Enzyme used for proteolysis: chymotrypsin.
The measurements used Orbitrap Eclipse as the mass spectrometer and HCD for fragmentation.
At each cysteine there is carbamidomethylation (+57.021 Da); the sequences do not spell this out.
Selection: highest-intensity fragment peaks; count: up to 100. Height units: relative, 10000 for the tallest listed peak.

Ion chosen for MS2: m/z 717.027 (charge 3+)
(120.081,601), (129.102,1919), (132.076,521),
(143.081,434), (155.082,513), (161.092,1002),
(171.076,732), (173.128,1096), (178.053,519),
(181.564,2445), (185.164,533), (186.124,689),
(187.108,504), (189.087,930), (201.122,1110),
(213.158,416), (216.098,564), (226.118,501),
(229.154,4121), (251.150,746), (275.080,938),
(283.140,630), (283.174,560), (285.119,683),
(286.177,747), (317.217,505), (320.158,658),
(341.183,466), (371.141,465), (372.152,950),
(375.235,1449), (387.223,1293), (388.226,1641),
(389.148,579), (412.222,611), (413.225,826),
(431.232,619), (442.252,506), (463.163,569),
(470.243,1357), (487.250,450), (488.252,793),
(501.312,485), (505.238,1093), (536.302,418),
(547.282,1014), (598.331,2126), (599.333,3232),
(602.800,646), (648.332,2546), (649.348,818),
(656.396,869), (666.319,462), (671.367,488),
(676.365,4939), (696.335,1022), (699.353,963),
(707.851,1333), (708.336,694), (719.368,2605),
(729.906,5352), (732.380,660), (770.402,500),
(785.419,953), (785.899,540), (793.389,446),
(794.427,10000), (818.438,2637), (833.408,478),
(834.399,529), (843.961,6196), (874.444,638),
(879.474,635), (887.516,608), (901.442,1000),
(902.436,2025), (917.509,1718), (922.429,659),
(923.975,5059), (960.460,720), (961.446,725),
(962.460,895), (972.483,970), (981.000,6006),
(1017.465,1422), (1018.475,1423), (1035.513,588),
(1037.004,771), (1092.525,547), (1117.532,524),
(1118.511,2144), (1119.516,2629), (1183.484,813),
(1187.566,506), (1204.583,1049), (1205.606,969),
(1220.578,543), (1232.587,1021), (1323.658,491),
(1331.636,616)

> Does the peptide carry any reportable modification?
No reportable modification.

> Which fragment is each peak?
- 375.235: y3
- 547.282: y5
- 648.332: y6
- 719.368: y7
- 818.438: y8
- 917.509: y9
- 729.906: y15^2+
- 794.427: y16^2+
- 843.961: y17^2+
- 923.975: y18^2+
- 981.000: y19^2+
- 189.087: b2
- 463.163: b4
- 1331.636: b13
- 666.319: b13^2+
- 201.122: y2-H2O
- 785.419: y16-H2O^2+
- 972.483: y19-NH3^2+
- 171.076: b2-H2O
- 285.119: b3-H2O
- 793.389: b16-NH3^2+
- 161.092: a2
- 216.098: internal-TN
- 275.080: internal-NC
- 371.141: internal-CVE-H2O
- 389.148: internal-CVE

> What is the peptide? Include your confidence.
STNCVEGTARGVVVATGDRTV - 99%

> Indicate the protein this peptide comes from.
Sodium/potassium-transporting ATPase subunit alpha-3 (ATP1A3, P13637), residues 236 to 256.

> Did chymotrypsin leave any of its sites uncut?
The peptide contains none.

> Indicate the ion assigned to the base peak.
The peak at m/z 794.427 is the ion y16^2+, which here means the last 16 residues (EGTARGVVVATGDRTV), charge 2+.